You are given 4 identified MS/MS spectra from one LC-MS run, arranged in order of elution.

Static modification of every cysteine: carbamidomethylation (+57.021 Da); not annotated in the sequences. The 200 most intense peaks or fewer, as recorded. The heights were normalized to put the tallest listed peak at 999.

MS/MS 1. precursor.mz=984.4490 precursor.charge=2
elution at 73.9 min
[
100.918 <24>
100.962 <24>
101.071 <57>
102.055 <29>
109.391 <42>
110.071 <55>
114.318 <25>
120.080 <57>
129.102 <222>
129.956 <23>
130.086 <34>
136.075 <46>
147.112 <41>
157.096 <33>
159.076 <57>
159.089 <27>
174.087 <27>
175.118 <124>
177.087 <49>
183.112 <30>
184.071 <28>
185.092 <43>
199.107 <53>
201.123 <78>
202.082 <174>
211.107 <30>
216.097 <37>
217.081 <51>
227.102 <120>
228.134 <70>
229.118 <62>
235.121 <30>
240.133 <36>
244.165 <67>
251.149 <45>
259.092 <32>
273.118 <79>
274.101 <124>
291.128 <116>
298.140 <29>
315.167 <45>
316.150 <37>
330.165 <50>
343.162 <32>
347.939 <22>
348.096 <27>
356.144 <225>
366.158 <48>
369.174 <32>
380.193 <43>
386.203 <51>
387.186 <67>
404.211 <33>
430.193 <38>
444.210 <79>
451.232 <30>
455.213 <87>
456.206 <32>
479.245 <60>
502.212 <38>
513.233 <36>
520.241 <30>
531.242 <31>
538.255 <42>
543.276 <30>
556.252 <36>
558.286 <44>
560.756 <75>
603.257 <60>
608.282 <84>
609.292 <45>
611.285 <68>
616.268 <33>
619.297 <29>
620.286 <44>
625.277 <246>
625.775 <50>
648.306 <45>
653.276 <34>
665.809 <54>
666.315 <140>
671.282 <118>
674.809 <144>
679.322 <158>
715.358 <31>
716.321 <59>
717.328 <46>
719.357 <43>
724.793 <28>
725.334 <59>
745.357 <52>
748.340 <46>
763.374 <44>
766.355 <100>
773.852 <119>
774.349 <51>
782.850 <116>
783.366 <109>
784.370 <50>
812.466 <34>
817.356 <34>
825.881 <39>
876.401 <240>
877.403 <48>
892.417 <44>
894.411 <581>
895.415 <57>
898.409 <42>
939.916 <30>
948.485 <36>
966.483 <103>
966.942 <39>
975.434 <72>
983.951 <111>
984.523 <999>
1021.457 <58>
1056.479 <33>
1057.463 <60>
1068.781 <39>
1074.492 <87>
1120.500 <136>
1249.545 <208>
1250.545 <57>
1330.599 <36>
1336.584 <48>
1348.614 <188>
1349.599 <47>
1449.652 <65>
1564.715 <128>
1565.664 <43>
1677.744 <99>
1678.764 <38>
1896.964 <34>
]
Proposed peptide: MPHLEASQPEEVTDLNSA, probable, 90%
Precursor neutral mass: 1966.883 Da
Labelled peaks: y2 = 177.087, y3 = 291.128, y4 = 404.211, y6 = 620.286, y7 = 719.357, y10 = 1074.492, b3 = 366.158, b4 = 479.245, b5 = 608.282, b6 = 679.322, b7 = 766.355, b8 = 894.411, b10 = 1120.500, b10^2 = 560.756, b11 = 1249.545, b11^2 = 625.277, b12 = 1348.614, b12^2 = 674.809, b13 = 1449.652, b13^2 = 725.334, b14^2 = 782.850, b17^2 = 939.916, y2-H2O = 159.076, y3-H2O = 273.118, y3-NH3 = 274.101, y4-H2O = 386.203, y4-NH3 = 387.186, y5-NH3 = 502.212, y6-NH3 = 603.257, y10-H2O = 1056.479, y10-NH3 = 1057.463, b7-H2O = 748.340, b8-H2O = 876.401, b11-H2O^2 = 616.268, b12-H2O = 1330.599, b12-H2O^2 = 665.809, b13-H2O^2 = 716.321, b14-H2O^2 = 773.852, precursor-H2O^2 = 975.434, int. NS-CO = 174.087, int. VT-H2O = 183.112, int. NS-H2O = 184.071, int. PE-CO = 199.107, int. VT = 201.123, int. NS = 202.082, int. EV-H2O = 211.107, int. SQ = 216.097, int. TD = 217.081, int. PE = 227.102, int. LN = 228.134, int. EV = 229.118, int. HL = 251.149, int. EE = 259.092, int. VTD-H2O = 298.140, int. LNS = 315.167, int. VTD = 316.150, int. EVT = 330.165, int. DLN = 343.162, int. PEE = 356.144, int. HLE = 380.193, int. DLNS = 430.193, int. TDLN = 444.210, int. PEEV = 455.213, int. PEEVTD = 671.282, Q immonium = 101.071, E immonium = 102.055, H immonium = 110.071, b11^2+i = 625.775, b14-H2O^2+i = 774.349, b8-H2O+i = 877.403, b8+i = 895.415, b11+i = 1250.545

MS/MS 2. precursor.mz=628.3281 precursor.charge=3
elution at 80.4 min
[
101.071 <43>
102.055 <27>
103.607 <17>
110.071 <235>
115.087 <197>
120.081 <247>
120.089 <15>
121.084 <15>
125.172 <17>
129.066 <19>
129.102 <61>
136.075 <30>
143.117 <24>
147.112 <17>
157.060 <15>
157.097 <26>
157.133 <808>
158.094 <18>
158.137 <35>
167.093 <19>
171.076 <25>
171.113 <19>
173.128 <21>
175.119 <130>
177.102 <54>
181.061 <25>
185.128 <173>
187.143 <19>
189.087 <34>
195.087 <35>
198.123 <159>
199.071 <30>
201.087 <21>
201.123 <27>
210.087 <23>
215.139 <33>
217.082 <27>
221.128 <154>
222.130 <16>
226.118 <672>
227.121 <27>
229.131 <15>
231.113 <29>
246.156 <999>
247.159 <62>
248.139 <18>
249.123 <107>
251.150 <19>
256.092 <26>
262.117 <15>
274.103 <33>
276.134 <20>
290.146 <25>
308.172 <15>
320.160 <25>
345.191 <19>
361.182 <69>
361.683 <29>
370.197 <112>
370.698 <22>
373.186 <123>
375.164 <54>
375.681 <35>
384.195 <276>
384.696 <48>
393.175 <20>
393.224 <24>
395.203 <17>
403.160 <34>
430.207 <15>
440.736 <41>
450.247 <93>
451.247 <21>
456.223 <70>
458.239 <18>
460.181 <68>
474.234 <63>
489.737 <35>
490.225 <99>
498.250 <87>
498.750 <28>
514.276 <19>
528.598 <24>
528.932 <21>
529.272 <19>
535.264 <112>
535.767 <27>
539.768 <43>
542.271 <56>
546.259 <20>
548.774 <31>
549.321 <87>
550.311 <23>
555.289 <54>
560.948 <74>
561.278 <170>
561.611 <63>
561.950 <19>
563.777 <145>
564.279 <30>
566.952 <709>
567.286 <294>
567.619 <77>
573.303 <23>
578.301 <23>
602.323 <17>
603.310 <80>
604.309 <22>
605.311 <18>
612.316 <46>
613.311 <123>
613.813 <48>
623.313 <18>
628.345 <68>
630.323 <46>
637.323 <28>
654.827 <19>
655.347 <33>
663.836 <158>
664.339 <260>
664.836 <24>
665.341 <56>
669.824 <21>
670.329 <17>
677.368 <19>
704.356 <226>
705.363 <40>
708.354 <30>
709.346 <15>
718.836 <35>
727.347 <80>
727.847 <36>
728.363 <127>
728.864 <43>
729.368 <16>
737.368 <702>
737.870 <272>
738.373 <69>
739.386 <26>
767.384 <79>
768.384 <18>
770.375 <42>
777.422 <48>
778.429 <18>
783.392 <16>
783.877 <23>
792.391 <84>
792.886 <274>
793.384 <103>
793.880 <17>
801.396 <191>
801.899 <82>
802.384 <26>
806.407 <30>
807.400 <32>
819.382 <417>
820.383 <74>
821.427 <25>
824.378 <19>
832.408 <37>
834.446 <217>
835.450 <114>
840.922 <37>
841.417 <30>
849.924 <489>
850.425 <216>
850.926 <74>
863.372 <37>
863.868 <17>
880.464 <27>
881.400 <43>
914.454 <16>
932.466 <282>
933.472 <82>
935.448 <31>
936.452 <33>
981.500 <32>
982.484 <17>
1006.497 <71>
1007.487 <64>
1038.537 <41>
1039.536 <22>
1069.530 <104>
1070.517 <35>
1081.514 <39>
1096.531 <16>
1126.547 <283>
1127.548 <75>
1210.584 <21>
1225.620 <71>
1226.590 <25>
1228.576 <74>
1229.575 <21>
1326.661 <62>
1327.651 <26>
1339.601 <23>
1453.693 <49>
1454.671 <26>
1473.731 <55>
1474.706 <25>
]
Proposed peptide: AIPQFTVGHLDTLEDAR, confident, 99%
Precursor neutral mass: 1881.962 Da
Labelled peaks: y1 = 175.119, y2 = 246.156, y3 = 361.182, y4 = 490.225, y5 = 603.310, y6 = 704.356, y7 = 819.382, y8 = 932.466, y9 = 1069.530, y9^2 = 535.264, y10 = 1126.547, y10^2 = 563.777, y11 = 1225.620, y11^2 = 613.311, y12 = 1326.661, y12^2 = 663.836, y13 = 1473.731, y13^2 = 737.368, y14^2 = 801.396, y15^2 = 849.924, y15^3 = 566.952, b2 = 185.128, y1-NH3 = 158.094, y2-NH3 = 229.131, y8-H2O = 914.454, y12-H2O^2 = 654.827, y13-H2O^2 = 728.363, y14-H2O^2 = 792.391, y14-NH3^2 = 792.886, y15-H2O^2 = 840.922, a2 = 157.133, int. VG-CO = 129.102, int. VG = 157.097, int. GH-CO = 167.093, int. TV-CO = 173.128, int. TL-CO = 187.143, int. DT-CO = 189.087, int. GH = 195.087, int. PQ-CO = 198.123, int. DT-H2O = 199.071, int. TV = 201.123, int. TL = 215.139, int. DT = 217.082, int. FT-CO = 221.128, int. PQ = 226.118, int. FT-H2O = 231.113, int. QF-CO = 248.139, int. FT = 249.123, int. HL = 251.150, int. QF = 276.134, int. GHL = 308.172, int. PQF = 373.186, int. TVGH = 395.203, int. PQFT = 474.234, int. PQFTV = 573.303, int. PQFTVG = 630.323, Q immonium = 101.071, E immonium = 102.055, H immonium = 110.071, F immonium = 120.081, F immonium+i = 121.084, a2+i = 158.137, int. FT-CO+i = 222.130, int. PQ+i = 227.121, y2+i = 247.159, y9^2+i = 535.767, y10^2+i = 564.279, y15^3+i = 567.286, y15^3+2i = 567.619, y5+i = 604.309, y5+2i = 605.311, y11^2+i = 613.813, y6+i = 705.363, y13-H2O^2+i = 728.864, y13-H2O^2+2i = 729.368, y13^2+i = 737.870, y13^2+2i = 738.373, y14-NH3^2+i = 793.384, y14-NH3^2+2i = 793.880, y14^2+i = 801.899, y7+i = 820.383, y15-H2O^2+i = 841.417, y15^2+i = 850.425, y15^2+2i = 850.926, y8+i = 933.472, y10+i = 1127.548

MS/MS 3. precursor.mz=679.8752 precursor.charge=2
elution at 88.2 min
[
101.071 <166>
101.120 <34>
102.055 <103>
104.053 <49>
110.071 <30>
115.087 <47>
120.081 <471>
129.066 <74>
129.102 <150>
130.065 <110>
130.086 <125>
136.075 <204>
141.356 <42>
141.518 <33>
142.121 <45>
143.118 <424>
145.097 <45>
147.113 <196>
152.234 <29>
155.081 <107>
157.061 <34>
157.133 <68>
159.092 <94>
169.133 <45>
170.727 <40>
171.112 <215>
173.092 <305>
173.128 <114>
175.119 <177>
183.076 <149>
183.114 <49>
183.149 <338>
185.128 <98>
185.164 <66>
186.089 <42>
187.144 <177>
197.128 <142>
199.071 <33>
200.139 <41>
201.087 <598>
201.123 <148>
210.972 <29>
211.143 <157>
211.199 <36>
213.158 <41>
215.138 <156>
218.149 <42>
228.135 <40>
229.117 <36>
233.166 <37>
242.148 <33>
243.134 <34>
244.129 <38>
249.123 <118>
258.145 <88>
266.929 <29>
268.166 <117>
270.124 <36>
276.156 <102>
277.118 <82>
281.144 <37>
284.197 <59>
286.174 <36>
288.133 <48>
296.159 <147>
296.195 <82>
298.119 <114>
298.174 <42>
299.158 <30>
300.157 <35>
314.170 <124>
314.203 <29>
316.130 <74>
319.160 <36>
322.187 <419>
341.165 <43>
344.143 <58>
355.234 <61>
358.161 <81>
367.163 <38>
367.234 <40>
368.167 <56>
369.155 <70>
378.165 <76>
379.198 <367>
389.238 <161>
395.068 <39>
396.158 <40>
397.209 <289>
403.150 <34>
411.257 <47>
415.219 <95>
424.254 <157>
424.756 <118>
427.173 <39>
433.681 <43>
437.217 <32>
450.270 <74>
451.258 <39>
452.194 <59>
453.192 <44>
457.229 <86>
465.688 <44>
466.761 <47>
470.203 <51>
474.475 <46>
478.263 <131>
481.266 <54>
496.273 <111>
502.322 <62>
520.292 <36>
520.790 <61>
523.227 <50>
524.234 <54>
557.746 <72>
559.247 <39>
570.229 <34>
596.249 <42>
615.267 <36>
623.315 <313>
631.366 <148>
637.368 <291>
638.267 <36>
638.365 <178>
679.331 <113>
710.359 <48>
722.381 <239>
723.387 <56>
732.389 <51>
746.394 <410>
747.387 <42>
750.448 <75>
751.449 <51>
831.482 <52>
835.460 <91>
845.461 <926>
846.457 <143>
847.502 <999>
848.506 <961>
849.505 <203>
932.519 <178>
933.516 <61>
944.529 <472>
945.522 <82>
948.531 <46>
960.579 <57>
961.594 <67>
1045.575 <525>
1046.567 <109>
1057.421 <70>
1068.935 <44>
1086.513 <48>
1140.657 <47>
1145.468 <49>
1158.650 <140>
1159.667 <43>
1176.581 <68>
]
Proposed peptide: EALTVVDELLEK, confident, 99%
Taxon: Marchantia polymorpha | Precursor neutral mass: 1357.736 Da
Labelled peaks: y1 = 147.113, y2 = 276.156, y3 = 389.238, y4 = 502.322, y5 = 631.366, y6 = 746.394, y7 = 845.461, y8 = 944.529, y9 = 1045.575, y10 = 1158.650, b2 = 201.087, b3 = 314.170, b4 = 415.219, y1-H2O = 129.102, y1-NH3 = 130.086, y2-H2O = 258.145, y10-H2O = 1140.657, b2-H2O = 183.076, b3-H2O = 296.159, b4-H2O = 397.209, b5-H2O = 496.273, a1 = 102.055, a2 = 173.092, a3 = 286.174, int. VDE = 344.143, int. DEL = 358.161, int. VDEL = 457.229, y7+i = 846.457

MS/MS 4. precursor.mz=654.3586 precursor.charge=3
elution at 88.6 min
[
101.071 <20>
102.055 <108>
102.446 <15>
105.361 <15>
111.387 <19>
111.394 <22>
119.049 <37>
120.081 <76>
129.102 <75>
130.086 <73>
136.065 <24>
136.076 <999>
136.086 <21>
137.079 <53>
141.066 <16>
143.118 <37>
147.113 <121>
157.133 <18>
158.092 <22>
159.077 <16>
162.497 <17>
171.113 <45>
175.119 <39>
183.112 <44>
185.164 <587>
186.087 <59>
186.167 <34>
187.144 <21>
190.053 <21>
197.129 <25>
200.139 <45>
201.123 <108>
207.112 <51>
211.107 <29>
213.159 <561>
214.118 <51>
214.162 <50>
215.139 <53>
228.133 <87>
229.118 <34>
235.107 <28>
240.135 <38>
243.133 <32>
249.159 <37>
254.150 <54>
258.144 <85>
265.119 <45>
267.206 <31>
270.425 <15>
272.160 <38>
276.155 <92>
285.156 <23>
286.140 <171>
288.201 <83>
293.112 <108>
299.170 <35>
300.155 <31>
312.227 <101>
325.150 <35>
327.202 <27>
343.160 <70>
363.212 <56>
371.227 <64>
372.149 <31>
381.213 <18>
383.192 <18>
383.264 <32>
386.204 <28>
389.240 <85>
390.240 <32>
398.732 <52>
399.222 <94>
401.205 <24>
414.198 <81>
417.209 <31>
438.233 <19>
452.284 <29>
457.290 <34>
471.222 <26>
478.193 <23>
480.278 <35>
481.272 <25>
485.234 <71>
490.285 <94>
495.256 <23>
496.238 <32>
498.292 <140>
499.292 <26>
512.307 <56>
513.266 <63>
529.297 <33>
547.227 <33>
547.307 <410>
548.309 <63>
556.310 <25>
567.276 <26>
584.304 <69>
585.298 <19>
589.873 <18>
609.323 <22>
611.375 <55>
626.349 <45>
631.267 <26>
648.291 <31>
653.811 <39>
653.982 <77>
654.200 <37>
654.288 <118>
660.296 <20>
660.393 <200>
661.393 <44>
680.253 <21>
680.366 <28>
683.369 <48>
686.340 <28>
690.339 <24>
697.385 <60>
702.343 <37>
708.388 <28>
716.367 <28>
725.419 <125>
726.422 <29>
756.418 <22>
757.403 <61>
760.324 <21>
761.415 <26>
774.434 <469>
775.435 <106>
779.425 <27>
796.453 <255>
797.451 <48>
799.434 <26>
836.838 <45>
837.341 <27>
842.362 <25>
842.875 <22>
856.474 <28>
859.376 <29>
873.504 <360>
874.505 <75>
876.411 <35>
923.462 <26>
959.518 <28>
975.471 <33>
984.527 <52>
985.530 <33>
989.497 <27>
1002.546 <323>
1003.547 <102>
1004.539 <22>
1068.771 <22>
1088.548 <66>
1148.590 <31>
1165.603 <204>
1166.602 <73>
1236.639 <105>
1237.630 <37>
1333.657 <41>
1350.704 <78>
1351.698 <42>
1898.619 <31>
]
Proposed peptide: VLVADINAYEVNLGTLEK, confident, 99%
Taxon: Marchantia polymorpha | Precursor neutral mass: 1960.054 Da
Labelled peaks: y1 = 147.113, y2 = 276.155, y3 = 389.240, y4 = 490.285, y5 = 547.307, y6 = 660.393, y7 = 774.434, y8 = 873.504, y9 = 1002.546, y10 = 1165.603, y11 = 1236.639, b2 = 213.159, b3 = 312.227, b4 = 383.264, b5 = 498.292, b6 = 611.375, b7 = 725.419, b8 = 796.453, b9 = 959.518, y1-H2O = 129.102, y1-NH3 = 130.086, y2-H2O = 258.144, y3-H2O = 371.227, y5-H2O = 529.297, y7-H2O = 756.418, y7-NH3 = 757.403, y8-NH3 = 856.474, y9-H2O = 984.527, y10-NH3 = 1148.590, y12-NH3 = 1333.657, b5-H2O = 480.278, b7-NH3 = 708.388, b8-NH3 = 779.425, a2 = 185.164, int. GT-H2O = 141.066, int. VA-CO = 143.118, int. NA-CO = 158.092, int. GT = 159.077, int. VA = 171.113, int. NA = 186.087, int. TL-CO = 187.144, int. TL-H2O = 197.129, int. IN-CO = 200.139, int. DI-CO = 201.123, int. AY-CO = 207.112, int. VN = 214.118, int. TL = 215.139, int. IN = 228.133, int. DI = 229.118, int. AY = 235.107, int. LE = 243.133, int. LGT-H2O = 254.150, int. YE-CO = 265.119, int. LGT = 272.160, int. NLG = 285.156, int. VAD = 286.140, int. YE = 293.112, int. INA = 299.170, int. ADI = 300.155, int. VNL = 327.202, int. DIN = 343.160, int. NLGT = 386.204, int. LVAD = 399.222, int. GTLE = 401.205, int. ADIN = 414.198, int. NAYE = 478.193, E immonium = 102.055, Y immonium = 136.076, Y immonium+i = 137.079, a2+i = 186.167, b2+i = 214.162, y3+i = 390.240, b5+i = 499.292, y5+i = 548.309, y6+i = 661.393, b7+i = 726.422, y7+i = 775.435, b8+i = 797.451, y8+i = 874.505, y9-H2O+i = 985.530, y9+i = 1003.547, y10+i = 1166.602

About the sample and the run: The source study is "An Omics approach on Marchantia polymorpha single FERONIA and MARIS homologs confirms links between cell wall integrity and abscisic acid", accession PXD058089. The material is from Marchantia polymorpha. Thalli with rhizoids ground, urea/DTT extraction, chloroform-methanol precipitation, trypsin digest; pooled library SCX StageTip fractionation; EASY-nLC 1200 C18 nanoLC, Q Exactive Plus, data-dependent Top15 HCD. Sample conditions: run type: fraction series; material: thallus with rhizoids; pooled conditions: Tak-1, Tak-2, Mpfer-1, Mpmri-1; extract: strong cation exchange fractionation; fraction: SCX fraction 7. enzyme=trypsin. The peptide ions were fragmented by HCD; the mass spectrometer was Q Exactive Plus.